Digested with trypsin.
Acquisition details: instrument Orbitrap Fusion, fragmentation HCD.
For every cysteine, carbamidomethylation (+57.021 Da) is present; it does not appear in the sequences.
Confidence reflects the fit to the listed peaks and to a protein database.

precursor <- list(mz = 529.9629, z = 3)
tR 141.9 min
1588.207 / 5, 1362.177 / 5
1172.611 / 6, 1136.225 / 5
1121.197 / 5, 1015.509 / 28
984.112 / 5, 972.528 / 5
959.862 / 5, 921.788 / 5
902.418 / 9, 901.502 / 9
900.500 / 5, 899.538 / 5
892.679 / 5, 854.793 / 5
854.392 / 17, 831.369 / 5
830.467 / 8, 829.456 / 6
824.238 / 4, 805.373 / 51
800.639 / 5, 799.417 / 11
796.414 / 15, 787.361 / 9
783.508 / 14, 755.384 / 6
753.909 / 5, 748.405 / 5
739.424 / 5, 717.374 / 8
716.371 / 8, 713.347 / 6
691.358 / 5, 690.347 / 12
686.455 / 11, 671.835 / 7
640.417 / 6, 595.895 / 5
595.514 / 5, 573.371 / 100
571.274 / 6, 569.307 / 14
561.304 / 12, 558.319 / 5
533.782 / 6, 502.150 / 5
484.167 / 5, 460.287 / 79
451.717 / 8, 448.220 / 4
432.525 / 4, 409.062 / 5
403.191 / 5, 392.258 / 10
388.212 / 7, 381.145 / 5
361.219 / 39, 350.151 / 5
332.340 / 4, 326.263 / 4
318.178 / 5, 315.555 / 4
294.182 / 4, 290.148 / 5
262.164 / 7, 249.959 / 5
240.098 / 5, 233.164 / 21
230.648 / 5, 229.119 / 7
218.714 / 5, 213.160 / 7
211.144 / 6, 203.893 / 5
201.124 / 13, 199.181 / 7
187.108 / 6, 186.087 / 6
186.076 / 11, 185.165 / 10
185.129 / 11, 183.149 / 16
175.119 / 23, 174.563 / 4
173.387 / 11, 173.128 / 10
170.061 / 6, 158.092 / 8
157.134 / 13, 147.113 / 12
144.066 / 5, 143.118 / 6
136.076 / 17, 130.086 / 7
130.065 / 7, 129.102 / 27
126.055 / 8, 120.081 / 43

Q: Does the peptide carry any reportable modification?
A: No modifications to list.

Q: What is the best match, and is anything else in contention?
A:
  KFGDLEDPLLVSVR, confident

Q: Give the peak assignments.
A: 120.081 -> immonium F | 158.092 -> y1-NH3 | 175.119 -> y1 | 183.149 -> int(PL-CO) | 185.165 -> int(LV-CO) | 187.108 -> int(VS) | 201.124 -> int(DL-CO) | 211.144 -> int(PL) | 213.160 -> int(LV) | 229.119 -> int(DL) | 230.648 -> y4 2+ | 361.219 -> y3 | 392.258 -> y7 2+ | 403.191 -> b7 2+ | 448.220 -> b4 | 451.717 -> b8 2+ | 460.287 -> y4 | 561.304 -> b5 | 573.371 -> y5 | 686.455 -> y6 | 690.347 -> b6 | 783.508 -> y7 | 787.361 -> b7-H2O | 805.373 -> b7 | 902.418 -> b8 | 1015.509 -> b9

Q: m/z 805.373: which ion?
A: m/z 805.373: b7, the first 7 residues (KFGDLED), charge 1+.

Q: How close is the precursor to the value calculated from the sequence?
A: The m/z calculates to 529.9629, so the error is 0.0 ppm.

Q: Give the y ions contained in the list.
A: y1, y3, y4, y5, y6 and y7.